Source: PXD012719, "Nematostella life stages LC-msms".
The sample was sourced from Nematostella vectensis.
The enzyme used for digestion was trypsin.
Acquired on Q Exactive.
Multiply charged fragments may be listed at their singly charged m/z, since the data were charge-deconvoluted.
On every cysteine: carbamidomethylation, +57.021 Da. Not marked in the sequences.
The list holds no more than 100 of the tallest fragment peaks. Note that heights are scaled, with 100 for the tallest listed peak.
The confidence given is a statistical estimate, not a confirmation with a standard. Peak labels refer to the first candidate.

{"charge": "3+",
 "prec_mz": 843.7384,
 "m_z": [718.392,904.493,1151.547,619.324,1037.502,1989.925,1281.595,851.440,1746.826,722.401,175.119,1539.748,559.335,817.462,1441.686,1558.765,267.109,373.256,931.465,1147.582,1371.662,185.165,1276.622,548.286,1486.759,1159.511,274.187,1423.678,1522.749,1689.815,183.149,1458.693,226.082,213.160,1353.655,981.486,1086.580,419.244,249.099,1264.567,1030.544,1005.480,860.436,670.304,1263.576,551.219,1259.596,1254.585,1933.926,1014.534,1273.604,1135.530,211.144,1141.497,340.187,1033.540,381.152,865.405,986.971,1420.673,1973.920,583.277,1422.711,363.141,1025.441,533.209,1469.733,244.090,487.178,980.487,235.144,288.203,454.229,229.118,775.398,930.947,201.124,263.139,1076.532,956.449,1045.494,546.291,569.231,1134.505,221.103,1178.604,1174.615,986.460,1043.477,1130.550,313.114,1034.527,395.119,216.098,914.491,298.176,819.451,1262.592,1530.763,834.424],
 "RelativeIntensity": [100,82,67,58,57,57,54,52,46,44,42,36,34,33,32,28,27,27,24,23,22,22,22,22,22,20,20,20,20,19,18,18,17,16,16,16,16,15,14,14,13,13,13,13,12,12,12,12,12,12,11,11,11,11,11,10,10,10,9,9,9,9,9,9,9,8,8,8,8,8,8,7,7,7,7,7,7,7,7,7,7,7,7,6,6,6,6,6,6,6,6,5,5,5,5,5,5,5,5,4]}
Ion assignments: 175.119 is y1 +R, 288.203 is y2 +L, 419.244 is y3 +M, 548.286 is y4 +E, 619.324 is y5 +A, 718.392 is y6 +V, 817.462 is y7 +V, 904.493 is y8 +S, 1033.540 is y9 +E, 1147.582 is y10 +N, 1276.622 is y11 +E, 1486.759 is y13 +PI, 213.160 is b2 +IV, 1130.550 is y10-17, 1259.596 is y11-17, 1469.733 is y13-17, 546.291 is b5-18, 1025.441 is b9-18, 185.165 is a2, 298.176 is internal-SPI, 340.187 is internal-PIE, 454.229 is internal-PIEN, 583.277 is internal-PIENE, 670.304 is internal-PIENES
Possible identities:
#1 IVYSTCTMSPIENESVVAEMLR (near certain)
Modified residues: only the fixed ones; Formula: C107H177N27O37S3; Matched intensity: 31%; Bond coverage: 13 of 21; Species: Nematostella vectensis; Precursor neutral mass: 2528.193 Da; Order not shown by the fragments: I1-V2, Y3-S9, P10-I11